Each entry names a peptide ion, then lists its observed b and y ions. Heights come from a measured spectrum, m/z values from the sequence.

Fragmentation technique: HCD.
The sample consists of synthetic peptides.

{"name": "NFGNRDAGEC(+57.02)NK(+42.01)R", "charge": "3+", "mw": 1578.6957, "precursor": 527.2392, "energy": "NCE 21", "ions": [[175.119, 1, "y1"], [262.119, 13, "b2"], [310.153, 4, "y4++"], [374.674, 1, "y5++"], [403.185, 3, "y6++"], [459.267, 4, "y3"], [481.210, 4, "b9++"], [574.267, 1, "y9++"], [619.298, 9, "y4"], [631.289, 5, "y10++"], [659.799, 100, "y11++"], [733.334, 7, "y12++"], [748.341, 2, "y5"], [775.348, 1, "b7"], [805.362, 2, "y6"]]}

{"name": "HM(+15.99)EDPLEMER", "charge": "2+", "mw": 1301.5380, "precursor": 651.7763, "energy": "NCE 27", "ions": [[175.119, 24, "y1"], [285.102, 30, "b2"], [304.162, 3, "y2"], [414.144, 6, "b3"], [435.202, 12, "y3"], [445.208, 2, "y7++"], [529.171, 40, "b4"], [564.245, 4, "y4"], [583.247, 15, "y9++"], [739.308, 2, "b6"], [774.381, 100, "y6"], [868.351, 8, "b7"], [889.408, 18, "y7"], [999.391, 2, "b8"], [1018.451, 53, "y8"], [1128.434, 6, "b9"], [1165.486, 50, "y9"]]}

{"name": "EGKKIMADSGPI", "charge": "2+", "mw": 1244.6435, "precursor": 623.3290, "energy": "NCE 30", "ions": [[132.102, 7, "y1"], [187.071, 4, "b2"], [229.155, 100, "y2"], [286.176, 21, "y3"], [373.208, 8, "y4"], [443.261, 5, "b4"], [509.255, 6, "b10++"], [556.345, 5, "b5"], [557.782, 9, "b11++"], [558.808, 3, "y11++"], [687.386, 8, "b6"], [690.313, 5, "y7"], [758.423, 5, "b7"], [873.450, 8, "b8"], [931.492, 4, "y9"], [960.482, 7, "b9"], [1017.503, 34, "b10"]]}

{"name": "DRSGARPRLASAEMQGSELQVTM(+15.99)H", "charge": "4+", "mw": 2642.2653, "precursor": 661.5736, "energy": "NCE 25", "ions": [[156.077, 32, "y1"], [303.112, 11, "y2"], [316.147, 3, "y5++"], [372.689, 9, "y6++"], [404.160, 25, "y3"], [437.210, 1, "y7++"], [456.576, 16, "b13+++"], [480.726, 1, "y8++"], [500.256, 25, "b14+++"], [503.228, 21, "y4"], [509.237, 4, "y9++"], [542.943, 100, "b15+++"], [561.950, 38, "b16+++"], [573.266, 5, "y10++"], [590.960, 33, "b17+++"], [619.839, 3, "b12++"], [631.287, 25, "y5"], [633.974, 87, "b18+++"], [635.305, 3, "y17+++"], [671.669, 66, "b19+++"], [684.361, 20, "b13++"], [714.355, 45, "b20+++"], [744.371, 21, "y6"], [747.378, 24, "b21+++"], [749.881, 16, "b14++"], [781.061, 13, "b22+++"], [813.910, 11, "b15++"], [830.073, 24, "b23+++"], [842.421, 8, "b16++"], [873.413, 8, "y7"], [874.403, 3, "y16++"], [950.458, 8, "b18++"], [960.445, 5, "y8"], [1007.000, 3, "b19++"], [1017.467, 16, "y9"]]}

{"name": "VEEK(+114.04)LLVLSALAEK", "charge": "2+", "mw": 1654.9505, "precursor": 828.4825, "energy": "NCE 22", "ions": [[147.113, 8, "y1"], [229.118, 13, "b2"], [276.155, 9, "y2"], [347.193, 21, "y3"], [358.161, 9, "b3"], [460.277, 12, "y4"], [531.314, 16, "y5"], [600.299, 44, "b4"], [618.346, 55, "y6"], [649.906, 25, "y11++"], [713.383, 69, "b5"], [714.427, 100, "y12++"], [731.430, 77, "y7"], [755.430, 3, "b13++"], [778.948, 23, "y13++"], [826.467, 56, "b6"], [830.498, 82, "y8"], [925.535, 63, "b7"], [943.582, 87, "y9"], [1038.619, 38, "b8"], [1056.666, 62, "y10"], [1125.651, 12, "b9"], [1196.688, 4, "b10"], [1309.773, 15, "b11"], [1380.810, 7, "b12"], [1427.847, 9, "y12"], [1509.852, 9, "b13"]]}

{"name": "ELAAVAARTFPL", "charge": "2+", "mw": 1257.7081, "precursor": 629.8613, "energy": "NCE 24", "ions": [[229.155, 100, "y2"], [243.134, 19, "b2"], [314.171, 17, "b3"], [376.223, 5, "y3"], [385.208, 19, "b4"], [437.761, 2, "y8++"], [442.253, 2, "b9++"], [484.277, 12, "b5"], [508.798, 2, "y10++"], [515.788, 1, "b10++"], [555.314, 4, "b6"], [564.314, 2, "b11++"], [633.372, 6, "y5"], [704.409, 17, "y6"], [775.446, 50, "y7"], [782.452, 3, "b8"], [874.515, 24, "y8"], [883.500, 5, "b9"], [945.552, 15, "y9"], [1016.589, 17, "y10"], [1030.568, 39, "b10"]]}

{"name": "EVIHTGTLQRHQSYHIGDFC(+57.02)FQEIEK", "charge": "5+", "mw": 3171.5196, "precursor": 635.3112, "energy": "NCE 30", "ions": [[147.113, 46, "y1"], [229.118, 19, "b2"], [240.134, 8, "b4++"], [276.155, 35, "y2"], [389.239, 38, "y3"], [397.208, 19, "y6++"], [477.223, 6, "y7++"], [479.261, 6, "b4"], [518.282, 94, "y4"], [596.636, 21, "b15+++"], [646.341, 92, "y5"], [653.338, 10, "b17+++"], [691.680, 77, "b18+++"], [740.703, 90, "b19+++"], [793.409, 100, "y6"], [794.047, 27, "b20+++"], [825.921, 10, "b14++"], [843.385, 8, "y13++"], [894.450, 23, "b15++"]]}

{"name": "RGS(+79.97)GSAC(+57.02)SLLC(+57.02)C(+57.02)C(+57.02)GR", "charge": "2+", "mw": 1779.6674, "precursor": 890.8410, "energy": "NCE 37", "ions": [[175.119, 100, "y1"], [214.130, 23, "b2"], [232.140, 29, "y2"], [392.171, 35, "y3"], [552.202, 34, "y4"], [712.232, 71, "y5"], [825.316, 63, "y6"], [938.401, 57, "y7"], [1025.432, 61, "y8"], [1185.463, 57, "y9"], [1256.500, 64, "y10"]]}

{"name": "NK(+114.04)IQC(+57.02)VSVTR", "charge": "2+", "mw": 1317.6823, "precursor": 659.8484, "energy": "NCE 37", "ions": [[175.119, 18, "y1"], [276.167, 11, "y2"], [357.188, 26, "b2"], [462.267, 19, "y4"], [470.272, 10, "b3"], [561.336, 12, "y5"], [721.366, 46, "y6"], [849.425, 100, "y7"], [962.509, 98, "y8"]]}

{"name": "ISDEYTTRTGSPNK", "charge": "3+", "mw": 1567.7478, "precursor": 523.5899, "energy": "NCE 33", "ions": [[147.113, 5, "y1"], [201.123, 9, "b2"], [261.156, 2, "y2"], [316.150, 1, "b3"], [358.208, 12, "y3"], [430.733, 1, "y8++"], [445.241, 2, "y4"], [481.257, 6, "y9++"], [502.262, 2, "y5"], [562.788, 15, "y10++"], [603.310, 3, "y6"], [627.310, 20, "y11++"], [684.823, 39, "y12++"], [728.339, 100, "y13++"], [759.411, 2, "y7"], [860.458, 4, "y8"], [961.506, 8, "y9"], [1124.569, 3, "y10"]]}

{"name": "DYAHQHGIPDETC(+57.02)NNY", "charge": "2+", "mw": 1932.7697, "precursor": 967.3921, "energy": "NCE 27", "ions": [[279.098, 5, "b2"], [296.124, 5, "y2"], [410.167, 6, "y3"], [487.194, 7, "b4"], [567.752, 2, "b10++"], [570.198, 7, "y4"], [615.252, 10, "b5"], [632.273, 2, "b11++"], [671.245, 4, "y5"], [682.797, 3, "b12++"], [752.311, 12, "b6"], [762.812, 5, "b13++"], [792.828, 3, "y13++"], [800.288, 2, "y6"], [809.333, 17, "b7"], [819.834, 15, "b14++"], [828.347, 3, "y14++"], [876.855, 22, "b15++"], [909.879, 2, "y15++"], [922.417, 100, "b8"], [1012.368, 44, "y8"], [1019.469, 2, "b9"], [1125.452, 1, "y9"], [1134.496, 8, "b10"], [1182.473, 2, "y10"], [1263.539, 9, "b11"], [1319.532, 2, "y11"], [1364.587, 4, "b12"], [1524.617, 2, "b13"], [1638.660, 2, "b14"]]}